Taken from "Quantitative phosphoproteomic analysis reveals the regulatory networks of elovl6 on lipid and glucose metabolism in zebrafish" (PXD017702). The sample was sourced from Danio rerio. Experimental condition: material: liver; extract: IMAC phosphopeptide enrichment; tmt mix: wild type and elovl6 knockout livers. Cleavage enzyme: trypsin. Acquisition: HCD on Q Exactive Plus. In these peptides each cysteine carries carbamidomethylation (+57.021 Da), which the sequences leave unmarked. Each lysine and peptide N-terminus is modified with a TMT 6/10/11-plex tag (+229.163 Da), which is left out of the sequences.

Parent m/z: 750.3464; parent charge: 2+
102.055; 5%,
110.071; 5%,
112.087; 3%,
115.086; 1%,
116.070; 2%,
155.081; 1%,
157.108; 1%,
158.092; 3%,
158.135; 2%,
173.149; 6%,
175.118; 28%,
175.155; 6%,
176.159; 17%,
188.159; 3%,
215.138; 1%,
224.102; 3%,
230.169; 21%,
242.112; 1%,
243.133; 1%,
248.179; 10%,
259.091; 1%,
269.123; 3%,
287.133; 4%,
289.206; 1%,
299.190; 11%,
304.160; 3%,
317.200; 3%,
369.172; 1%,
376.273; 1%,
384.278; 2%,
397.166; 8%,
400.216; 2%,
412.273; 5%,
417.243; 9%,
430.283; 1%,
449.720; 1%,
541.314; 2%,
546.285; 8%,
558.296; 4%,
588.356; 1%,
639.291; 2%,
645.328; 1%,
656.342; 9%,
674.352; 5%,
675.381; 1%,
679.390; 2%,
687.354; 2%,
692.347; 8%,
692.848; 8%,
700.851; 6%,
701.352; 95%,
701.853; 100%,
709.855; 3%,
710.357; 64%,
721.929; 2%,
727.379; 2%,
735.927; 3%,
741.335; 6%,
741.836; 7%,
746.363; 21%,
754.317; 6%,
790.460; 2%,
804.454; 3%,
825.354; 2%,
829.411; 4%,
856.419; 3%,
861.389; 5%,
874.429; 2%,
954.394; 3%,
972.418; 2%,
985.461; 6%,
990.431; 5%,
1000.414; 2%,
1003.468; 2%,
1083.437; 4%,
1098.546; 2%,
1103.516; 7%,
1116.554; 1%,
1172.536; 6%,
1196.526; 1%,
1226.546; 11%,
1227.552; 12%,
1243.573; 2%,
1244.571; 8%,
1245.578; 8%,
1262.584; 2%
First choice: S[+79.9663]IEDAEEIER
P(correct): 70%
Next best: S[+79.9663]LEDAEEIER 30%
Measured neutral mass: 1498.678 Da
Peak labels, taking the likeliest candidate: E immonium 102.055; R-NH3 immonium 112.087; y_1-H2O 157.108; y_1-NH3 158.092; y_1 175.118; int IE-CO 215.138; tag ion 230.169; int IE 243.133; int EE 259.091; y_2-NH3 287.133; y_2 304.160; a_1 369.172; b_1 397.166; y_3-NH3 400.216; b_2-H3PO4 412.273; y_3 417.243; b_3-H3PO4 541.314; y_4 546.285; b_3 639.291; b_4-H3PO4 656.342; precursor-H3PO4^2 701.352; precursor-H3PO4^2 M+1 701.853; b_5-H3PO4 727.379; precursor-H2O^2 741.335; precursor-H2O^2 M+1 741.836; y_6 746.363; b_4 754.317; b_5 825.354; b_6-H3PO4 856.419; y_7 861.389; b_6 954.394; y_8-H2O 972.418; b_7-H3PO4 985.461; y_8 990.431; b_7 1083.437; b_8-H3PO4 1098.546; y_9 1103.516; b_8 1196.526